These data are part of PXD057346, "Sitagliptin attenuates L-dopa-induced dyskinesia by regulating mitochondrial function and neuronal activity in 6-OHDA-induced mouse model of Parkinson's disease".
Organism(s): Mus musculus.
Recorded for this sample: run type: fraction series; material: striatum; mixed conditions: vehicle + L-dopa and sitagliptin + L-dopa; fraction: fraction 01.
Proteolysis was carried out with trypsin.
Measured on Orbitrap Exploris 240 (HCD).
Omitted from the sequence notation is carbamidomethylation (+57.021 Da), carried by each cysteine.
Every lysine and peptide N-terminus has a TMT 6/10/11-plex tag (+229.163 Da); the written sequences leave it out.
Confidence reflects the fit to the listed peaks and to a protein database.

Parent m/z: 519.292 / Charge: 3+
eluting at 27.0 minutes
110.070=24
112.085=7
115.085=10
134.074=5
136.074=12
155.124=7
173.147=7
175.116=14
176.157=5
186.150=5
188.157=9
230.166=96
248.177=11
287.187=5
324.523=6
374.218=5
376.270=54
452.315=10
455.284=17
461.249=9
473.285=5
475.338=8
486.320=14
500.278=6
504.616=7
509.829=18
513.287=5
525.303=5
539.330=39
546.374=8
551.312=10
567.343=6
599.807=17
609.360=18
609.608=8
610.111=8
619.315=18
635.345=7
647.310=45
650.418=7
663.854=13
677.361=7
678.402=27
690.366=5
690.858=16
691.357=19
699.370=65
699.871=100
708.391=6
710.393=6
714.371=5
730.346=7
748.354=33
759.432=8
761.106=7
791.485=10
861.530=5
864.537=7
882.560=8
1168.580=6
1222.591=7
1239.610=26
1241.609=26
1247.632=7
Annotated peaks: 112.085 is immonium R-NH3, 136.074 is immonium Y, 230.166 is intact tag, 287.187 is b_1, 374.218 is b_2, 376.270 is y_1, 455.284 is y_5++, 461.249 is b_3, 500.278 is int. ETLR, 513.287 is precursor-H2O+++, 539.330 is y_2, 619.315 is a_5, 635.345 is y_9++, 647.310 is b_5, 678.402 is y_3-NH3, 730.346 is b_6-H2O, 748.354 is b_6, 791.485 is y_4-NH3
Best hit: GSSGETLRYK [confident, 99%]
Modifications: only the fixed ones
Theoretical neutral mass: 1554.8772 Da
Explained intensity: 40%
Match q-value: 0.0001
Protein: Metabotropic glutamate receptor 5 (Grm5, Q3UVX5)
Neutral mass: 1554.854 Da